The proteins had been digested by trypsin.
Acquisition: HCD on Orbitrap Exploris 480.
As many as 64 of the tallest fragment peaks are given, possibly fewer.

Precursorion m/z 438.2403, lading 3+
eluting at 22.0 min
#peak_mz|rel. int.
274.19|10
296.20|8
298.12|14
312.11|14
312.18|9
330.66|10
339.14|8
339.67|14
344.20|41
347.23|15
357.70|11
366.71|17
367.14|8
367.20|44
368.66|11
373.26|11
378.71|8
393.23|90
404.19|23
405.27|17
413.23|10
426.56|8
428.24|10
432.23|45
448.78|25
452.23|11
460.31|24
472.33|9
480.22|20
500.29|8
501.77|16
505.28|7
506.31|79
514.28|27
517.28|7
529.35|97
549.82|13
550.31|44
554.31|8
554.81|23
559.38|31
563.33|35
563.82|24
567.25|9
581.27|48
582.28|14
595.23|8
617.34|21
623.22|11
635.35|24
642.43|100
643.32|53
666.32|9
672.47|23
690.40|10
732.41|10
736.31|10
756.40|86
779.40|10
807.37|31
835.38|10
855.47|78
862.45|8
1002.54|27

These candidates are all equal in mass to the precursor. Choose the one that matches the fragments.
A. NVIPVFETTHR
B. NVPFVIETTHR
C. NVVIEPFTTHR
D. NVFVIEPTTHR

Answer: B
Compare the matched b and y ions: 5 for A, 11 for B, 4 for C and 4 for D.

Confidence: near certain
Peak labels: [(312.18, "y_2"), (344.20, "VPF internal"), (367.20, "y_9+++"), (378.71, "y_6++"), (413.23, "y_3"), (428.24, "y_7++"), (432.23, "precursor-H2O+++"), (501.77, "y_8++"), (514.28, "y_4"), (550.31, "y_9++"), (643.32, "y_5"), (756.40, "y_6"), (855.47, "y_7"), (1002.54, "y_8")]
Another precursor seems to contribute: AYLGVVVR, charge 2, m/z 438.77; its peaks: y_2 274.19, y_3 373.26, y_4 472.33, y_5 529.35, y_6 642.43